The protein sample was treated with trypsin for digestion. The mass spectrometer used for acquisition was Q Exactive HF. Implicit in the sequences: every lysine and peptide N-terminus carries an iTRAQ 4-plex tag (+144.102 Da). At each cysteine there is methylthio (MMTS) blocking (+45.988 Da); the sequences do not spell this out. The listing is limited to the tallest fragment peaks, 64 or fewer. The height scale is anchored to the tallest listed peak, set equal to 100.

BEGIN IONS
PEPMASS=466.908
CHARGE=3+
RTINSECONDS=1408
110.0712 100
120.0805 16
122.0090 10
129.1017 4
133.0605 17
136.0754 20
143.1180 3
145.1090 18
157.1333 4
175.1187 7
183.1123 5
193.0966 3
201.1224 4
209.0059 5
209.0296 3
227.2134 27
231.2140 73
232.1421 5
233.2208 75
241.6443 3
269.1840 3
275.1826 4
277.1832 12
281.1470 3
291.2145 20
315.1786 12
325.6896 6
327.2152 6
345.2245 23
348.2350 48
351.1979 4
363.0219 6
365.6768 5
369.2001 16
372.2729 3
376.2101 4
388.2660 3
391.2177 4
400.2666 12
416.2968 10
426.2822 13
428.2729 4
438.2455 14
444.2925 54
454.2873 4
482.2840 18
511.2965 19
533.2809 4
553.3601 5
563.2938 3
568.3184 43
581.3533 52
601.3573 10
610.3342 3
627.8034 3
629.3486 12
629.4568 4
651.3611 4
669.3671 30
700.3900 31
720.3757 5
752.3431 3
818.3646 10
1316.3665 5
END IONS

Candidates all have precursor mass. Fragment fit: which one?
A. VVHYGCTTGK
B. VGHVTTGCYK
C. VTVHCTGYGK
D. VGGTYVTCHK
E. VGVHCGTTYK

Best fit: C

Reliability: 0.99
Annotation:
immonium H	110.0712
b3	444.2925
b4	581.3533
y2	348.2350
y4	568.3184
y5	669.3671
b2	345.2245
y1	291.2145
immonium Y	136.0754
y3	511.2965
intact tag	145.1090
b3-18	426.2822
y6	818.3646
a3	416.2968
b2-18	327.2152
a4	553.3601
b5^2	365.6768
int. TV-18	183.1123
int. TV	201.1224
y5-18	651.3611